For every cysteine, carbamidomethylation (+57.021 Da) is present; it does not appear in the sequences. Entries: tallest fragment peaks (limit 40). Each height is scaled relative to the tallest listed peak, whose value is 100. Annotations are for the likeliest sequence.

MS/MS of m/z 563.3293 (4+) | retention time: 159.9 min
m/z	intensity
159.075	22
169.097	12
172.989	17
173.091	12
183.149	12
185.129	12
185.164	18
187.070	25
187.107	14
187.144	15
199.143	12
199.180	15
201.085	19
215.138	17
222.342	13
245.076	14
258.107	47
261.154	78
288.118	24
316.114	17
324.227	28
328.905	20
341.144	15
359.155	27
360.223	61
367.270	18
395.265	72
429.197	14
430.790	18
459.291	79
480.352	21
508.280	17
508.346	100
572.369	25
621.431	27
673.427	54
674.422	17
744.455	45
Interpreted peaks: y(2) +NK = 261.154, y(3) +V = 360.223, y(4) +V = 459.291, y(5) +L = 572.369, y(6) +T = 673.427, y(7) +A = 744.455, b(2) +AP = 169.097, b(4) +LL = 395.265, b(5) +I = 508.346, b(6) +I = 621.431, a(4) = 367.270, a(5) = 480.352, internal TG = 159.075, internal AT = 173.091, internal IA = 185.129, internal GE = 187.070, internal TL-CO = 187.144, internal VV = 199.143, internal AE = 201.085, internal TL = 215.138, internal ED = 245.076, internal GEA = 258.107, internal TGE = 288.118, internal AED = 316.114, internal PLL = 324.227, internal TGEA = 359.155, internal IAED = 429.197
Candidate peptides: {"APLLIIAEDVTGEALATLVVNK": "strong"}
Theoretical neutral mass: 2249.2882 Da
Intensity explained: 84%
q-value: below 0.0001

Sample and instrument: The sample material stems from Glycine max. Conditions of this sample: material: leaf; setting: growth chamber, vermiculite; time: 28 days after planting. Peptides were generated by digestion with trypsin. Spectrometer: Q Exactive HF.